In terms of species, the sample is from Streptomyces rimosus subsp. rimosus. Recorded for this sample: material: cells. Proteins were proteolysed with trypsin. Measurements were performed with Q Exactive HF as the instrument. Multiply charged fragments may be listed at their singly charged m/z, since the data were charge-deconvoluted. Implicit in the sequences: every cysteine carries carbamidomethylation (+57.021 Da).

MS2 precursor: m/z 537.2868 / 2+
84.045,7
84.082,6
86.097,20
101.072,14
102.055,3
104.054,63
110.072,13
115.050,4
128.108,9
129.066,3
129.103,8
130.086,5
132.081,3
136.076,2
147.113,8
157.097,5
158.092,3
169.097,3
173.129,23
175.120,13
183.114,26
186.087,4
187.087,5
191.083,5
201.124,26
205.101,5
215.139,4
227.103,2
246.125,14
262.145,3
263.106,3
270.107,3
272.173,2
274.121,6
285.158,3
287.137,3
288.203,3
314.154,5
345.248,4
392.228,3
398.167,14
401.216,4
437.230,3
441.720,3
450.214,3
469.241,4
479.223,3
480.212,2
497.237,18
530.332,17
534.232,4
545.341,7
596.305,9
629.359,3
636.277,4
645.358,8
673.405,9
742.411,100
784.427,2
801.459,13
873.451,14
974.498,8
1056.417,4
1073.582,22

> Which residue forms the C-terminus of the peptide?
It is lysine (K).

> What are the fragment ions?
y1 147.113, y3 345.248, y5 530.332, y6 645.358, y7 742.411, y8 873.451, y8²⁺ 437.230, y9 974.498, b2 201.124, y1-H2O 129.103, y1-NH3 130.086, b2-H2O 183.114, b3-H2O 314.154, a2 173.129, internal GQ-CO 158.092, internal GQ 186.087, internal PDG 270.107, internal GQV 285.158, internal PDGQ 398.167, internal PDGQV 497.237, internal PDGQVV 596.305, immonium Q-NH3 84.045, immonium K-NH3 84.082, immonium Q 101.072, immonium M 104.054

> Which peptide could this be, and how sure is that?
1. VTMPDGQVVK: almost certain, 99%

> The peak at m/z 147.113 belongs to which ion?
The ion y1 gives the peak at m/z 147.113; it corresponds to the last residue (K), charge 1+.

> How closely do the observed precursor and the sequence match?
The calculated m/z comes out at 537.2866, for an error of +0.3 ppm.

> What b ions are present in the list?
b2.

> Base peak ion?
The signal at m/z 742.411 is annotated y7: the last 7 residues (PDGQVVK), charge 1+.